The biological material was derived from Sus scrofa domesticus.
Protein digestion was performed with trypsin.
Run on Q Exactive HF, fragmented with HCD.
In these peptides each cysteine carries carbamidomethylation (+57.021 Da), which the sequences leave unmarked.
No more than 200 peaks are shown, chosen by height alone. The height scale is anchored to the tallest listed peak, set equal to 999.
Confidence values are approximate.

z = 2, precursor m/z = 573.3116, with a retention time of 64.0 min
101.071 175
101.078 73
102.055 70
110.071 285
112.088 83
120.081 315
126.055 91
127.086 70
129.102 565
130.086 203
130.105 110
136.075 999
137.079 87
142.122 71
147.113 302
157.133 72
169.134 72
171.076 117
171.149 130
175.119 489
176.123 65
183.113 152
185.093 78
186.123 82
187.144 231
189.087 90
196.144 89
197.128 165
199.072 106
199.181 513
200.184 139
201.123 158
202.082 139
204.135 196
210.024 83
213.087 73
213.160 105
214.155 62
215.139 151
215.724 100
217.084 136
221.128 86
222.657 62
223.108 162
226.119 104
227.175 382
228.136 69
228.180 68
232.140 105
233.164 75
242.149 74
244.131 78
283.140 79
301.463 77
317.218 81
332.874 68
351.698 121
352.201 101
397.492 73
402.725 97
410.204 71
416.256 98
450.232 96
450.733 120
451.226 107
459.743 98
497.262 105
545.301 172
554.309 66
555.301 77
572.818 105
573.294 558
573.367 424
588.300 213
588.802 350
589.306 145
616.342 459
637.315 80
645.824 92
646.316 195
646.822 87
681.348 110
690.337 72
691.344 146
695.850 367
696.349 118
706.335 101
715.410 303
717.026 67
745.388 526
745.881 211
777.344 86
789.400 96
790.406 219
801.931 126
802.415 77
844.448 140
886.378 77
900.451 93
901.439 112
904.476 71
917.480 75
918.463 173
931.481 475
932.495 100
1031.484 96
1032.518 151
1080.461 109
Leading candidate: LTSEVAELQR
Match confidence: 99%
Lower-ranked matches: none in contention
Modified residues: none | Calculated mass: 1144.6088 Da | Matched intensity: 19% | Bonds covered: 8 of 9 | Organism: Sus scrofa | Observed mass: 1144.609 Da | Order not shown by the fragments: L8-Q9
Matched peaks:
- immonium Q, 101.07
- immonium E, 102.06
- immonium R-NH3, 112.09
- y1, 175.12
- y1 isotope, 176.12
- a2, 187.14
- b2-H2O, 197.13
- b2, 215.14
- y3, 416.26
- y4, 545.30
- y5, 616.34
- y6, 715.41
- y7, 844.45
- y8, 931.48
- y9, 1032.52